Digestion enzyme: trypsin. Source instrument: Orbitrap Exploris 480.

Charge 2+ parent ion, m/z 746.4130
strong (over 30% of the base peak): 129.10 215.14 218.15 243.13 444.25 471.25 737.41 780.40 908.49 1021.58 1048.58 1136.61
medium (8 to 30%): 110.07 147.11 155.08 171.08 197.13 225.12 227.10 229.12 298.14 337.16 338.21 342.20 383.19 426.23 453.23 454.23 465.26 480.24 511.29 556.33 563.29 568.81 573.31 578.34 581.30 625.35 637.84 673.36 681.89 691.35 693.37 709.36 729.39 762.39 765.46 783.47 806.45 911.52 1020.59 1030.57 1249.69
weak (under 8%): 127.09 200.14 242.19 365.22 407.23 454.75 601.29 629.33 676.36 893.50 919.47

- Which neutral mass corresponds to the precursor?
  1490.811 Da, the result of (m/z minus 1.00728) times 2.

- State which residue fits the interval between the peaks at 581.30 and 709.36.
  Observed difference: 128.06. Matching residue: glutamine (Q). Residue mass: 128.06.

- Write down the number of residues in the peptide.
  Its length is 13 residues.

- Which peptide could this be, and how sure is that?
  ELLDLKAQHPEAK (0.99)

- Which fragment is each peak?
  [(110.07, "immonium H"), (129.10, "y1-H2O"), (147.11, "y1"), (200.14, "y2-H2O"), (215.14, "a2"), (218.15, "y2"), (225.12, "b2-H2O"), (227.10, "int PE"), (229.12, "int LD"), (242.19, "int LK"), (243.13, "b2"), (298.14, "int PEA"), (337.16, "int AQH"), (338.21, "b3-H2O"), (342.20, "int LLD"), (426.23, "y4-H2O"), (444.25, "y4"), (453.23, "b4-H2O"), (454.75, "y8^2"), (465.26, "int KAQH"), (471.25, "b4"), (511.29, "y9^2"), (563.29, "y5-H2O"), (568.81, "y10^2"), (581.30, "y5"), (625.35, "y11^2"), (637.84, "b11^2"), (673.36, "b12^2"), (681.89, "y12^2"), (691.35, "y6-H2O"), (709.36, "y6"), (737.41, "precursor-H2O^2"), (762.39, "y7-H2O"), (765.46, "b7-H2O"), (780.40, "y7"), (893.50, "b8-H2O"), (908.49, "y8"), (911.52, "b8"), (1020.59, "a9"), (1021.58, "y9"), (1030.57, "b9-H2O"), (1048.58, "b9"), (1136.61, "y10"), (1249.69, "y11")]

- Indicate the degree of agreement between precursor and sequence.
  That is an error of +1.4 ppm, since the calculated m/z is 746.4119.

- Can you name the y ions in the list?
  y1, y2, y4, y5, y6, y7, y8, y9, y10, y11 and y12.

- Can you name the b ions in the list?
  b2, b4, b8, b9, b11 and b12.